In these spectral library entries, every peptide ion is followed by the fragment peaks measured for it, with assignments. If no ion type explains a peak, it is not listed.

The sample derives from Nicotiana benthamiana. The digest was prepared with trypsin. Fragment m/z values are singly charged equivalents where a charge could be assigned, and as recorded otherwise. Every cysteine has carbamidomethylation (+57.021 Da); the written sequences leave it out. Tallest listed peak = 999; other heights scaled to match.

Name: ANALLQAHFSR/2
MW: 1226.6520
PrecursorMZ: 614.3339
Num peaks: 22
120.0806 70 immonium F
158.0923 52 a2
169.0605 59 b2-NH3
175.1187 197 y1
186.0871 389 b2
257.1233 904 b3
262.1512 78 y2
299.1706 57 internal-NAL
342.2136 60 a4
353.1815 53 b4-NH3
370.2079 174 b4
409.2189 116 y3
483.2930 40 b5
546.2775 210 y4
617.3145 374 y5
728.3484 79 y6-NH3
745.3726 735 y6
841.4280 55 y7-NH3
858.4581 999 y7
971.5417 361 y8
1042.5790 304 y9
1156.6198 72 y10
Estimated probability: 99%

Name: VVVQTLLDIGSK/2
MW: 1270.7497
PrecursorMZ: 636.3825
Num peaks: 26
101.0708 60 immonium Q
129.1021 118 y1-H2O
130.0862 54 y1-NH3
147.1127 109 y1
171.1490 921 a2
187.1439 71 internal-TL-CO
199.1440 923 b2
215.1390 85 internal-TL
228.1341 274 internal-VQ
230.1128 34 internal-QT
291.1661 133 y3
298.2123 110 b3
327.2024 44 internal-VVQ
329.1816 57 internal-VQT
404.2504 250 y4
519.2765 215 y5
632.3609 273 y6
745.4450 297 y7
828.4838 62 y8-H2O
846.4923 999 y8
956.5410 280 y9-H2O
957.5259 356 y9-NH3
974.5509 564 y9
1055.6062 242 y10-H2O
1073.6191 844 y10
1172.6855 60 y11
Estimated probability: 99%

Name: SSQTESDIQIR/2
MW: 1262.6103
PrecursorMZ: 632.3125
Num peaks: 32
101.0708 617 immonium Q
102.0548 72 immonium E
147.0761 137 a2
157.0606 60 b2-H2O
175.0711 101 b2
175.1187 406 y1
212.1029 64 internal-QT-H2O
216.0975 74 internal-SQ
217.0816 38 internal-ES
230.1127 51 internal-QT
271.1748 62 y2-NH3
285.1192 109 b3-H2O
288.2026 110 y2
303.1293 44 b3
341.1457 38 internal-QTE-H2O
359.1548 38 internal-QTE
386.1667 81 b4-H2O
399.2342 67 y3-NH3
404.1771 72 b4
416.2611 373 y3
515.2109 50 b5-H2O
529.3451 237 y4
579.7907 41 y10-H2O^2
644.3708 196 y5
731.4038 691 y6
842.4365 46 y7-H2O
860.4464 633 y7
943.4844 128 y8-H2O
961.4935 999 y8
1071.5404 444 y9-H2O
1072.5253 118 y9-NH3
1089.5522 62 y9
Estimated probability: 99%